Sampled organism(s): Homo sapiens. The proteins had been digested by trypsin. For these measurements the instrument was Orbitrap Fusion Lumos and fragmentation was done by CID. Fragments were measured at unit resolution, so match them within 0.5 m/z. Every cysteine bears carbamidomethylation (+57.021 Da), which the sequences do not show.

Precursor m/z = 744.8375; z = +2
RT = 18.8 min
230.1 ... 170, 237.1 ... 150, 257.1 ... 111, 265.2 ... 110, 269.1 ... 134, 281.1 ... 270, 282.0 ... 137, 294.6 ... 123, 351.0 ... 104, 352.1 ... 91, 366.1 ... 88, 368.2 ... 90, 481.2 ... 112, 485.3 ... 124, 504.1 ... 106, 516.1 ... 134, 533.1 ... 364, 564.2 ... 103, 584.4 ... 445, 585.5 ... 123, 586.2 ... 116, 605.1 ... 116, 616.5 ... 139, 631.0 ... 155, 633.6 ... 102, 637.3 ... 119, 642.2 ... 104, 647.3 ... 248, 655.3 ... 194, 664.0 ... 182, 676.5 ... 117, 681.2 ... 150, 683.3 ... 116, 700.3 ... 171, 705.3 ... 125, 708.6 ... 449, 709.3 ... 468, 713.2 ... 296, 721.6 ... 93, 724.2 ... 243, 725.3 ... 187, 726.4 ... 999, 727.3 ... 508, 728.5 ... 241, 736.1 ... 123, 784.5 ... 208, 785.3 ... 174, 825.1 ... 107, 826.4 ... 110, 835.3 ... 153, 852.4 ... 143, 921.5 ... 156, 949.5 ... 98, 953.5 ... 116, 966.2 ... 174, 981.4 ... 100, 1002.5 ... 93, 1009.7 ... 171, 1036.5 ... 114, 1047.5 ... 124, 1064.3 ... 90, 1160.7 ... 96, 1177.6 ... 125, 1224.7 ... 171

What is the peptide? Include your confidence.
{"TYTSDHFETIM[+15.9949]K": "99%"}

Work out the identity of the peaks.
637.3: y(5), 784.5: y(6), 921.5: y(7), 1036.5: y(8), 1224.7: y(10), 265.2: b(2), 366.1: b(3), 705.3: b(6), 852.4: b(7), 981.4: b(8), 1177.6: b(10)-H2O, 237.1: a(2), 736.1: prec-H2O 2+

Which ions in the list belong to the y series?
y5, y6, y7, y8 and y10.

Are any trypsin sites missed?
None.

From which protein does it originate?
Bifunctional glutamate/proline--tRNA ligase (EPRS1, P07814), residues 267 to 278.

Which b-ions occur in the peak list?
b2, b3, b6, b7 and b8.